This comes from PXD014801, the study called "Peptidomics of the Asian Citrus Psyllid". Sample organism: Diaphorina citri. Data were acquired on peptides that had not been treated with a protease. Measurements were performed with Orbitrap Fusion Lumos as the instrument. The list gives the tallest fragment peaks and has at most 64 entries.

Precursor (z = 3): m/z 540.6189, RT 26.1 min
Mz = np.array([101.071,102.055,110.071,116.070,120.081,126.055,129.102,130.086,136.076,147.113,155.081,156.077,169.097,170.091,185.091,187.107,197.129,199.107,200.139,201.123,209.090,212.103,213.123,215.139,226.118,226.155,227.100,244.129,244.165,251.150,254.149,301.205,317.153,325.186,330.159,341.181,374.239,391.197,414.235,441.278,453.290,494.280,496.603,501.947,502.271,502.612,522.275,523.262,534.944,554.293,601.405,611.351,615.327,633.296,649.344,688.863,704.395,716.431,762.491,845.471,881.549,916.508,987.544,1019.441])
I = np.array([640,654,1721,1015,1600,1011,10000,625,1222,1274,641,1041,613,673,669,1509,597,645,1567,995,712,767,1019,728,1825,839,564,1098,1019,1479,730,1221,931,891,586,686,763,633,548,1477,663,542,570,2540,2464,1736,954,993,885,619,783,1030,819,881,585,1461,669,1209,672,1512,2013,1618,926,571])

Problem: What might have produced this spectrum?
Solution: DKFNQAAEDVKNLK - very strong

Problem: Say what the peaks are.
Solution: 101.071 (Q immonium), 102.055 (E immonium), 120.081 (F immonium), 129.102 (y(1)-H2O), 130.086 (y(1)-NH3), 147.113 (y(1)), 226.118 (b(2)-H2O), 227.100 (b(2)-NH3), 244.129 (b(2)), 301.205 (y(5)²⁺), 317.153 (b(5)²⁺), 374.239 (y(3)), 391.197 (b(3)), 414.235 (y(7)-H2O²⁺), 494.280 (y(9)²⁺), 502.271 (y(13)³⁺), 534.944 (parent-NH3³⁺), 601.405 (y(5)), 615.327 (y(11)²⁺), 633.296 (b(5)), 688.863 (y(12)²⁺), 716.431 (y(6)), 845.471 (y(7)), 916.508 (y(8)), 987.544 (y(9)), 1019.441 (b(9))